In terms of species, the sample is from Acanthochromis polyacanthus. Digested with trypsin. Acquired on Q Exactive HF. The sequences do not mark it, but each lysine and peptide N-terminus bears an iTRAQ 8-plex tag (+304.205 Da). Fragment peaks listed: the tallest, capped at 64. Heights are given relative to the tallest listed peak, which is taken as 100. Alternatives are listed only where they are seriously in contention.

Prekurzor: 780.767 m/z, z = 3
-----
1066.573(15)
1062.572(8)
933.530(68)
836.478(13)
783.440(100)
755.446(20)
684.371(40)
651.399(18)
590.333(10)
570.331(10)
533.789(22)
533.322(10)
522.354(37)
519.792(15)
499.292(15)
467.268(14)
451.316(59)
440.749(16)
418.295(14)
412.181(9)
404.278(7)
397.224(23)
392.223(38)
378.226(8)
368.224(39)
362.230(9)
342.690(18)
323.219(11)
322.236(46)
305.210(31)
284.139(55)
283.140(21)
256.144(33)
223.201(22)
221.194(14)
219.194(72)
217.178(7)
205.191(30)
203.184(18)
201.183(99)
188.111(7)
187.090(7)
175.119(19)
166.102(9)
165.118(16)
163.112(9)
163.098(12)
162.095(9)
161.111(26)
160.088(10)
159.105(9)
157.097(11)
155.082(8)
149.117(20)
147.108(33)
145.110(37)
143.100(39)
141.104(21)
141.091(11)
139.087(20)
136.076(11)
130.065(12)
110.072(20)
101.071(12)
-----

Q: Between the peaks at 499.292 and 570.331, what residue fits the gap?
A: The spacing of 71.039 matches alanine (A), whose residue mass is 71.037.

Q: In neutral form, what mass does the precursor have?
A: The m/z less the proton mass (1.00728), all multiplied by 3, is 2339.279 Da.

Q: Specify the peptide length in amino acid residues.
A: Residues: 16.

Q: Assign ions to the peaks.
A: y1 +K = 451.32; y2 +A = 522.35; y3 +E = 651.40; y5 +GQ = 836.48; y6 +P = 933.53; y6^2 = 467.27; y7 +E = 1062.57; b1 +G = 362.23; b2 +H = 499.29; b3 +A = 570.33; b4 +N = 684.37; b4^2 = 342.69; b5 +V = 783.44; b5^2 = 392.22; b6^2 +P = 440.75; b7 +W = 1066.57; b7^2 = 533.79; b8^2 +I = 590.33; a5 = 755.45; int. PGQ = 283.14; int. PWI = 397.22; int. EPGQ = 412.18; immonium Q = 101.07; immonium H = 110.07; cleaved tag = 305.21

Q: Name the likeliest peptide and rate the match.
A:
* GHANVPWIVEPGQEAK - secure, 99%

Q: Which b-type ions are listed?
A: b1, b2, b3, b4, b5, b6, b7 and b8.

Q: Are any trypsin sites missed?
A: Missed cleavages: none.

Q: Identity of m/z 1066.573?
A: The peak at m/z 1066.573 is b7: the first 7 residues (GHANVPW), charge 1+.